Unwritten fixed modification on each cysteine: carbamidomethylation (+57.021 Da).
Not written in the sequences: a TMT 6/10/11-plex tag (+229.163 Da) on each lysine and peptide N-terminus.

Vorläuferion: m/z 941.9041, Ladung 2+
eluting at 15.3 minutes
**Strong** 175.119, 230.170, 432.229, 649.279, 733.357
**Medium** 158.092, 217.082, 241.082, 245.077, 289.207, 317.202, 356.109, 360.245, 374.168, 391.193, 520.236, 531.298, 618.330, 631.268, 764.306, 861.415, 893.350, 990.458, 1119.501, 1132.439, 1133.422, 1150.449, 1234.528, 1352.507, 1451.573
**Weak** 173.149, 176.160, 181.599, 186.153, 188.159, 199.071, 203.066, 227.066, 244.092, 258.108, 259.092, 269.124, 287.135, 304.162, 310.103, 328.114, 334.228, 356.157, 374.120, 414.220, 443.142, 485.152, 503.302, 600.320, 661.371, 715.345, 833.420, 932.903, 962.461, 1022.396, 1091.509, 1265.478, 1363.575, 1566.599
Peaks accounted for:
175.119	y1 +R
304.162	y2 +E
391.193	y3 +S
520.236	y4 +E
649.279	y5 +E
764.306	y6 +D
893.350	y7 +E
1022.396	y8 +E
1150.449	y9 +Q
1265.478	y10 +D
1352.507	y11 +S
1451.573	y12 +V
1566.599	y13 +D
317.202	b1 +S
432.229	b2 +D
531.298	b3 +V
618.330	b4 +S
733.357	b5 +D
861.415	b6 +Q
990.458	b7 +E
1119.501	b8 +E
1234.528	b9 +D
1363.575	b10 +E
158.092	y1-NH3
287.135	y2-NH3
374.168	y3-NH3
631.268	y5-H2O
1132.439	y9-H2O
1133.422	y9-NH3
414.220	b2-H2O
600.320	b4-H2O
715.345	b5-H2O
289.207	a1
503.302	a3
833.420	a6
962.461	a7
1091.509	a8
932.903	parent-H2O^2+
199.071	int ES-H2O
203.066	int SD
217.082	int ES
227.066	int ED-H2O
241.082	int EE-H2O
244.092	int DQ
245.077	int ED
258.108	int QE
259.092	int EE
356.109	int EED-H2O
374.120	int EED
230.170	tag ion
Candidate peptides:
- SDVSDQEEDEESER	near certain, 99%
Formula: C70[13C]4H116N19[15N]O37
Explained intensity: 91%
Order not shown by the fragments: none

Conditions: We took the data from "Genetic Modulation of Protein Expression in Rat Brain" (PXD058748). Species of origin: Rattus norvegicus. Experimental condition: material: whole brain. For digestion, trypsin was used. Fragmentation was carried out by HCD, with Orbitrap Fusion as the instrument.